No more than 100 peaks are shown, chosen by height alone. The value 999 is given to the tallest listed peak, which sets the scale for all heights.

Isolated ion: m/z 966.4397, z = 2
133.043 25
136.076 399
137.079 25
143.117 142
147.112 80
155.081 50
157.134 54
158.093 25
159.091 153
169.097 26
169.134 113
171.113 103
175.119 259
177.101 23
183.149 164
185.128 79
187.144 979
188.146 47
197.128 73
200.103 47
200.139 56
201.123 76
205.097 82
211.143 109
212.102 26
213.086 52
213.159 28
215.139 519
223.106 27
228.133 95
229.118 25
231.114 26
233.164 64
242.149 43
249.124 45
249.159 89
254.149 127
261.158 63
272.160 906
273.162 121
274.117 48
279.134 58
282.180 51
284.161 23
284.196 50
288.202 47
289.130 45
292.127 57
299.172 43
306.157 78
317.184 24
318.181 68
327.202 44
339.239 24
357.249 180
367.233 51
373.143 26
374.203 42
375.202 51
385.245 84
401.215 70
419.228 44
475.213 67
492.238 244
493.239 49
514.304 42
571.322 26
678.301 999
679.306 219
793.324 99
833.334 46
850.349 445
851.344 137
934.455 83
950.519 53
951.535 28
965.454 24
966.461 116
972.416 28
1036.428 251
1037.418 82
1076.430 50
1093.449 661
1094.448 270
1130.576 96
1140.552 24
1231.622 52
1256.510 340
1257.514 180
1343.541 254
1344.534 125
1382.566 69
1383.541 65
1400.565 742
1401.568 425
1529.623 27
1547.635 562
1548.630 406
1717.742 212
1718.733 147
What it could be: {"TIGLFGSYGWGDGEWMR": 0.99}
Mods: none
Formula: C89H122N22O25S
Error: -1.2 ppm
Intensity explained: 82%
Bonds covered: 14 of 16
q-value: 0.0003
Measured neutral mass: 1930.865 Da
Residues whose order the peaks leave open: T1-I2, G13-E14
Assigned peaks:
175.119: y1
306.157: y2
492.238: y3
678.301: y5
793.324: y6
850.349: y7
1036.428: y8
1093.449: y9
1256.510: y10
1343.541: y11
1400.565: y12
1547.635: y13
1717.742: y15
215.139: b2
272.160: b3
385.245: b4
158.093: y1-NH3
289.130: y2-NH3
475.213: y3-NH3
1076.430: y9-NH3
1382.566: y12-H2O
1383.541: y12-NH3
1529.623: y13-H2O
197.128: b2-H2O
254.149: b3-H2O
367.233: b4-H2O
514.304: b5-H2O
571.322: b6-H2O
187.144: a2
357.249: a4
143.117: internal IG-CO
171.113: internal IG
177.101: internal FG-CO
205.097: internal FG
233.164: internal LF-CO
261.158: internal LF
274.117: internal FGS-H2O
284.196: internal IGL
292.127: internal FGS
318.181: internal GLF
375.202: internal GLFG
136.076: imm(Y)
159.091: imm(W)
137.079: imm(Y) isotope
188.146: a2 isotope
273.162: b3 isotope
493.239: y3 isotope
679.306: y5 isotope
1094.448: y9 isotope
1257.514: y10 isotope
1344.534: y11 isotope
1401.568: y12 isotope
1548.630: y13 isotope
1718.733: y15 isotope

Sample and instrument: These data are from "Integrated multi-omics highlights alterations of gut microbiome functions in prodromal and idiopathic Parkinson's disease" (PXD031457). Sample details: organism: human gut metagenome; material: feces. Protease for the digest: trypsin. These spectra were measured on Q Exactive HF.